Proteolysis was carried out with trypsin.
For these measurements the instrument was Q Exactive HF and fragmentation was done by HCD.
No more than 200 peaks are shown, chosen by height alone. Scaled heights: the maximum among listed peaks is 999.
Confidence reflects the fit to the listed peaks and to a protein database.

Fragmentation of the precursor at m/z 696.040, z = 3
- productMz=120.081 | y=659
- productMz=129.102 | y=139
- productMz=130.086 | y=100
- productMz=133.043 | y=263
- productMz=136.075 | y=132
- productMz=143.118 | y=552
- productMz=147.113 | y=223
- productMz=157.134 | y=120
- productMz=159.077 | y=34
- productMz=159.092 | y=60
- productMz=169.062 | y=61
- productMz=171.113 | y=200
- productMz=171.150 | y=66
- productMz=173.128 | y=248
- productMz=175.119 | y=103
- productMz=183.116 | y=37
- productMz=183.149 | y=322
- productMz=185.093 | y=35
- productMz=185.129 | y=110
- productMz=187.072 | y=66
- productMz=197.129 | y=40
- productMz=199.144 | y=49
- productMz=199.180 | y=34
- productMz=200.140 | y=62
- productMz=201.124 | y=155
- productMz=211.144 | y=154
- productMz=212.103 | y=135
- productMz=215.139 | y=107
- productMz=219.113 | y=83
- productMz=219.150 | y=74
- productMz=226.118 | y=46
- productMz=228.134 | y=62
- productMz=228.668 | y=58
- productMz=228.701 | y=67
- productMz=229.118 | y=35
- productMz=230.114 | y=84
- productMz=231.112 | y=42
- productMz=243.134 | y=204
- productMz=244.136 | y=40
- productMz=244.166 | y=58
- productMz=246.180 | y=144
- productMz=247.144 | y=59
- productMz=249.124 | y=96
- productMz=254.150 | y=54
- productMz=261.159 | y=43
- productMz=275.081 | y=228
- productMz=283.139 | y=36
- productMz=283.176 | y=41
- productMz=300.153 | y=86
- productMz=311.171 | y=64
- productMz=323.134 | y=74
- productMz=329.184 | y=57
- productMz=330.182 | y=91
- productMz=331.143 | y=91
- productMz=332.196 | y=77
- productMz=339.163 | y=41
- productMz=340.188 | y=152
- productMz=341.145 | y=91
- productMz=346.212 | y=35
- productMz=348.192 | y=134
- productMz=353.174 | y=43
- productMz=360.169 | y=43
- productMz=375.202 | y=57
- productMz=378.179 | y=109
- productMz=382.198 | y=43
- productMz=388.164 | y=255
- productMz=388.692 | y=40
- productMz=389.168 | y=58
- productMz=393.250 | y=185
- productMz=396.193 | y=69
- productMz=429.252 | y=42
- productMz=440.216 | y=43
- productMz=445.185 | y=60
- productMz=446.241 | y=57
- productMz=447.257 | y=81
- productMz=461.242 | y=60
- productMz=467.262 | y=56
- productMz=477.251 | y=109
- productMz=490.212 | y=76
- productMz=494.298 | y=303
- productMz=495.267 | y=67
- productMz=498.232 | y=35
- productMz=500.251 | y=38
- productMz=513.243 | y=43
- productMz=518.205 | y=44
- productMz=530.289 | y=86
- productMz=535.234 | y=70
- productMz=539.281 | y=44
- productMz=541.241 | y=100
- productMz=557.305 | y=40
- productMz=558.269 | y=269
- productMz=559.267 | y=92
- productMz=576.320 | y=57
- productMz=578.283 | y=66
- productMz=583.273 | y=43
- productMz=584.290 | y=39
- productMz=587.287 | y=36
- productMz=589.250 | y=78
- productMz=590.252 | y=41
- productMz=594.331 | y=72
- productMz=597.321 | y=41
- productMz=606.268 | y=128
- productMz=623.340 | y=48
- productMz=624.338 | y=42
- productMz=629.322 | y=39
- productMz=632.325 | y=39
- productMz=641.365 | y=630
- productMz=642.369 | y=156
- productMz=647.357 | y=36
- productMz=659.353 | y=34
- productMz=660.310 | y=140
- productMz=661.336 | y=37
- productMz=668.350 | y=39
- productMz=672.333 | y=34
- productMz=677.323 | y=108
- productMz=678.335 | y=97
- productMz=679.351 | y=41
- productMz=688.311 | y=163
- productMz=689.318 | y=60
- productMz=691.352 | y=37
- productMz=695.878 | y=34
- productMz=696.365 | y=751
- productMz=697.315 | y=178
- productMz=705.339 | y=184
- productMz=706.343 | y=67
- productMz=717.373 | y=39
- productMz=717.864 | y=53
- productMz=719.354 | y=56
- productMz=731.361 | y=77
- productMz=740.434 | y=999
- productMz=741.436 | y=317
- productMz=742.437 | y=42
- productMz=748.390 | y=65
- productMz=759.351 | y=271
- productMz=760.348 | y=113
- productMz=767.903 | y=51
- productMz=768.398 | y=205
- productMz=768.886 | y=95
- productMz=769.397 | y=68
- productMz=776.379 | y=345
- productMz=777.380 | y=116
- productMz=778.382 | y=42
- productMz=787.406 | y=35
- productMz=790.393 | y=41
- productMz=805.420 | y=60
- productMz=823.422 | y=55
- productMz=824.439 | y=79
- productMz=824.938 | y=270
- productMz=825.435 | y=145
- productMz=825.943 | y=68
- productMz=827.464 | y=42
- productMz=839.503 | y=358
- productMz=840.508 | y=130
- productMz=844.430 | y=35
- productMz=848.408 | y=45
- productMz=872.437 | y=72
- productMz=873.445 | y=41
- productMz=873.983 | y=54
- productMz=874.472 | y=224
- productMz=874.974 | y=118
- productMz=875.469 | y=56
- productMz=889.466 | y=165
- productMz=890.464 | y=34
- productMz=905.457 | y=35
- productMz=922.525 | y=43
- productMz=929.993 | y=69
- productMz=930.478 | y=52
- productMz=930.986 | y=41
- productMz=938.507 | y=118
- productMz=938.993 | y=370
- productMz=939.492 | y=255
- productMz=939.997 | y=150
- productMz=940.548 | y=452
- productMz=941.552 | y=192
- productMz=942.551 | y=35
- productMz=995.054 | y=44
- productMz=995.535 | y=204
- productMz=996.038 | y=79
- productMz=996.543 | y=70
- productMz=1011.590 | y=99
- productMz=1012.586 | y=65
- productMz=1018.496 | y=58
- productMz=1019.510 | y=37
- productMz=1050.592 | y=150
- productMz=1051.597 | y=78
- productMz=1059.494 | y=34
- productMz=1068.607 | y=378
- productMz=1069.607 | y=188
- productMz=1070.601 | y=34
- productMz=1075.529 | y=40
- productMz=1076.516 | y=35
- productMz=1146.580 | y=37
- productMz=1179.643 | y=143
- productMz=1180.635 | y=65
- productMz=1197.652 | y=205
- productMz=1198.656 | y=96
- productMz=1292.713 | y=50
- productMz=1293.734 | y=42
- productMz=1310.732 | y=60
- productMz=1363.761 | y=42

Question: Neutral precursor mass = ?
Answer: The m/z less the proton mass (1.00728), all multiplied by 3, is 2085.098 Da.

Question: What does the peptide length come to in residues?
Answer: Length: 19 residues.

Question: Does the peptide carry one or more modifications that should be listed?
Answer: Affirmative: carbamidomethylation on C3.

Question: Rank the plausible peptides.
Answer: AVC[Carbamidomethyl]NLFALEGATVVFTFVK (99%)

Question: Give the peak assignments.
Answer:
740.434: y6
120.081: immonium F
641.365: y5
143.118: a2
940.548: y8
1068.607: y10
839.503: y7
776.379: b7
741.436: y6 isotope
494.298: y4
759.351: b7-17
558.269: b5
133.043: immonium C(cam)
388.164: int. C[Carbamidomethyl]NL
173.128: int. TV-28
275.081: int. C[Carbamidomethyl]N
147.113: y1
1197.652: y11
243.134: int. LE
171.113: b2
941.552: y8 isotope
1069.607: y10 isotope
393.250: y3
705.339: b6
889.466: b8
688.311: b6-17
642.369: y5 isotope
201.124: int. TV
1050.592: y10-18
246.180: y2
1179.643: y11-18
129.102: y1-18
212.103: int. GAT-18
348.192: int. VFT
840.508: y7 isotope
157.134: int. AL-28
777.380: b7 isotope
760.348: b7-17 isotope
185.129: int. AL
378.179: int. FTF-18
215.139: int. LE-28
541.241: b5-17
130.086: y1-17
1011.590: y9
249.124: int. FT
1198.656: y11 isotope
559.267: b5 isotope
331.143: b3
330.182: int. VFT-18
300.153: int. LEG
230.114: int. GAT
219.113: int. FA
447.257: int. TVVF
1051.597: y10-18 isotope
332.196: int. LFA
219.150: int. VF-28
872.437: b8-17
535.234: int. C[Carbamidomethyl]NLF
396.193: int. FTF
706.343: b6 isotope
187.072: int. EG
171.150: int. VV-28
1012.586: y9 isotope
200.140: int. NL-28
228.134: int. NL
169.062: int. EG-18
1310.732: y12
689.318: b6-17 isotope
445.185: b4
461.242: int. FALE
247.144: int. VF
1018.496: b9
389.168: int. C[Carbamidomethyl]NL isotope
375.202: int. NLF
446.241: int. NLFA
329.184: int. GATV
1292.713: y12-18
199.144: int. VV
261.159: int. LF
231.112: int. FT-18
1363.761: y13-18
742.437: y6 2nd isotope
778.382: b7 2nd isotope
873.445: b8-17 isotope
1075.529: b10
197.129: y3^2
244.136: int. LE isotope
647.357: y12-17^2
346.212: int. VVF
942.551: y8 2nd isotope
1070.601: y10 2nd isotope
159.077: int. EG-28
890.464: b8 isotope

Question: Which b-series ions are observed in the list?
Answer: b2, b3, b4, b5, b6, b7, b8, b9 and b10.